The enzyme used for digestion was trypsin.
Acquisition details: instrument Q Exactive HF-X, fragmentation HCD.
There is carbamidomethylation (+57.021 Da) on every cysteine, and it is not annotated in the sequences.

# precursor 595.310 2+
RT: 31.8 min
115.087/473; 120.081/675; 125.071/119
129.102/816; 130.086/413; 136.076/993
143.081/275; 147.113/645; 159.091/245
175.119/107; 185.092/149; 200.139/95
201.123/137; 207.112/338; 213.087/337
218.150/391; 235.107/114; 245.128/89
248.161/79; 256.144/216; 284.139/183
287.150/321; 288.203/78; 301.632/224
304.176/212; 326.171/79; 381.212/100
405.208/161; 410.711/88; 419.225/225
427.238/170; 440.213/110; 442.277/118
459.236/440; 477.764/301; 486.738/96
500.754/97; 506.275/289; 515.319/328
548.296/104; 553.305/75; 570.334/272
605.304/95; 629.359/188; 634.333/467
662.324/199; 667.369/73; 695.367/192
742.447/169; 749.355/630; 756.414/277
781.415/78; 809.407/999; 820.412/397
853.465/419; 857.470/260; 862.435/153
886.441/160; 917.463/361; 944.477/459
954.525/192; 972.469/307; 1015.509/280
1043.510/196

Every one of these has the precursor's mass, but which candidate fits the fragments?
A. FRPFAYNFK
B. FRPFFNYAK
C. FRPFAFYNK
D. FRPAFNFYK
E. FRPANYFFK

B; FRPFFNYAK.

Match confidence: 99%
Fragment ions: b6+ (809.407), imm(Y) (136.076), y1-H2O+ (129.102), imm(F) (120.081), y1+ (147.113), a7+ (944.477), y1-NH3+ (130.086), y2+ (218.150), b2-NH3+ (287.150), b7+ (972.469), a8+ (1015.509), b2+ (304.176), b8+ (1043.510), b5+ (695.367), b6++ (405.208), y7+ (886.441), y2-NH3+ (201.123), b4+ (548.296), y3+ (381.212), b7++ (486.738), y2-H2O+ (200.139), a6+ (781.415), a5+ (667.369)
Probable second peptide in the scan: FSPDINPSLAK, 2+, precursor 594.82. Ions: b2+ (235.107), y5+ (515.319), y6+ (629.359), y7+ (742.447), y8+ (857.470), y9+ (954.525)